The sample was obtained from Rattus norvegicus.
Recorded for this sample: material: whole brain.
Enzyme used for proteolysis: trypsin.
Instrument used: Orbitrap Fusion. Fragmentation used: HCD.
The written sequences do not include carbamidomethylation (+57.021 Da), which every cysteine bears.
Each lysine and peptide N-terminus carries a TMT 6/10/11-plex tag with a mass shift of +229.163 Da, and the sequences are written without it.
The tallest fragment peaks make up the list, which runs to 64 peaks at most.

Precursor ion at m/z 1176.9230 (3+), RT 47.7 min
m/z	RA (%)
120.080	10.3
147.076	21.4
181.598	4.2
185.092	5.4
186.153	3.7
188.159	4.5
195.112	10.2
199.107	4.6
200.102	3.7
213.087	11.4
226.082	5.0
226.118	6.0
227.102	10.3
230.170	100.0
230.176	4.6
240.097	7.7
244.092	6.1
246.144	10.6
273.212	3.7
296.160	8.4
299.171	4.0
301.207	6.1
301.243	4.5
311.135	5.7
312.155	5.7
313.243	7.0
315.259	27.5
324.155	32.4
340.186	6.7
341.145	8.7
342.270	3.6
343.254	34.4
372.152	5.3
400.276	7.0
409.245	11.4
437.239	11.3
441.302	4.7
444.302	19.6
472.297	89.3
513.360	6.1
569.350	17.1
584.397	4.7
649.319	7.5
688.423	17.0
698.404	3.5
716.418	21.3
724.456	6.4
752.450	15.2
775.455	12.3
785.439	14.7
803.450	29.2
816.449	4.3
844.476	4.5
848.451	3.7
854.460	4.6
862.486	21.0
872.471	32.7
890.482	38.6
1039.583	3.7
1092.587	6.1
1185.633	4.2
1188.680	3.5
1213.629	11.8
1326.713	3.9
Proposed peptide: IEPFSSPPELPDVM[Oxidation]KPQDSGGSANEQAVQ
Match confidence: strong, 90%
Calculated monoisotopic mass: 3527.7496 Da
Error: -0.7 ppm
Bond coverage: 10 of 28
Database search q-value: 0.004
Neutral mass: 3527.747 Da
Interpreted peaks: 120.080: Imm-F; 147.076: y1+; 185.092: internal-SP; 195.112: internal-PP; 199.107: internal-EP-CO; 200.102: internal-QA; 213.087: internal-PD; 226.118: internal-PQ; 227.102: internal-EP; 230.170: cleaved tag; 244.092: internal-QD; 246.144: y2+; 299.171: y3-H2O+; 312.155: internal-PDV; 315.259: a1+; 324.155: internal-PPE; 340.186: internal-PEL; 341.145: internal-PQD; 343.254: b1+; 372.152: internal-NEQ; 437.239: internal-PPEL; 444.302: a2+; 472.297: b2+; 569.350: b3+; 649.319: internal-PPELPD; 688.423: a4+; 698.404: b4-H2O+; 716.418: b4+; 775.455: a5+; 785.439: b5-H2O+; 803.450: b5+; 816.449: internal-PDVM[Oxidation]K; 862.486: a6+; 872.471: b6-H2O+; 890.482: b6+; 1185.633: a9+; 1213.629: b9+; 1326.713: b10+